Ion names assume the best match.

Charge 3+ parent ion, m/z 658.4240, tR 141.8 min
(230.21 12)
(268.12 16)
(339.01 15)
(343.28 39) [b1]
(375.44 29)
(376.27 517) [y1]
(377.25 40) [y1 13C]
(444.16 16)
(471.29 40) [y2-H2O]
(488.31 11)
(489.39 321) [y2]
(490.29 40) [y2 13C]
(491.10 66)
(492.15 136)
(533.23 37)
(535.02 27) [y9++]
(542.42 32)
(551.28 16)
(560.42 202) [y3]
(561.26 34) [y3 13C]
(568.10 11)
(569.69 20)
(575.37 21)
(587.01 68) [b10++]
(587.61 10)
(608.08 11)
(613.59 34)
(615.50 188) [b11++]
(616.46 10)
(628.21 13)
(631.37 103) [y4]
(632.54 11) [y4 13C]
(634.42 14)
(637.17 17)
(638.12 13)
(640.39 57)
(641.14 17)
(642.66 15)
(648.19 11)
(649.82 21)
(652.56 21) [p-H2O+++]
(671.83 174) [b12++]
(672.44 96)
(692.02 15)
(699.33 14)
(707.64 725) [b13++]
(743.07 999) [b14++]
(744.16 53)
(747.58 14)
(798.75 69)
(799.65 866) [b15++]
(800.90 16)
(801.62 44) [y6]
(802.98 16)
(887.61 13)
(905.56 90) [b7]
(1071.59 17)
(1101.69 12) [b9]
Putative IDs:
1. [TMT6plex]-LPPPLSAPVAGLAALK[TMT6plex] (confidence 99%)
Modified residues: a TMT 6/10/11-plex tag on the N-terminus and a TMT 6/10/11-plex tag on K16
Monoisotopic mass: 1972.2491 Da
Mass error: +0.6 ppm
Bond coverage: 9 of 15
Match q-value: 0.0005
Protein: Chromobox protein homolog 2 (CBX2, Q14781)

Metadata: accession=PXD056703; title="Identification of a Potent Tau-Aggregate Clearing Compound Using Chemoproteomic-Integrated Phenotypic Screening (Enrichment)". Biological source: Homo sapiens. Conditions of this sample: strain: SH-SY5Y; material: cell lysate; extract: streptavidin enrichment of probe-labelled proteins. Digestion of the proteins employed trypsin. The fragmentation method was CID, and the measurements were made on Orbitrap Fusion Lumos. Low-resolution MS/MS; allow 0.5 m/z on fragment masses.